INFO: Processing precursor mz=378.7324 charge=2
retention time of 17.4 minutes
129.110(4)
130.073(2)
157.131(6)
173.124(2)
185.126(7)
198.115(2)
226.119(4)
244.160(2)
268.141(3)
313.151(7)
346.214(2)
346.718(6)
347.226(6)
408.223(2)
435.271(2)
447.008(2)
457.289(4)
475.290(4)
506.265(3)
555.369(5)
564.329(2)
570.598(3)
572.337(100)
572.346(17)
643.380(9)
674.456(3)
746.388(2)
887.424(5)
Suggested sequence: IAPQSLK 95%
Elemental formula: C34H61N9O10; Theoretical neutral mass: 755.4541 Da; Mass error: -5.1 ppm; Protein: ATP-binding cassette sub-family A member 6 (Abca6, Q8K441); Protein positions: 1234-1240
Annotation:
  157.131 a2
  185.126 b2
  226.119 internal PQ
  313.151 internal PQS
  347.226 y3
  475.290 y4
  572.337 y5
  643.380 y6

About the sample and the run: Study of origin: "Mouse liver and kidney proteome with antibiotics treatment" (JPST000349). In terms of species, the sample is from Mus musculus. Recorded for this sample: material: liver. Proteins were subjected to digestion with trypsin. Acquired on TripleTOF 5600.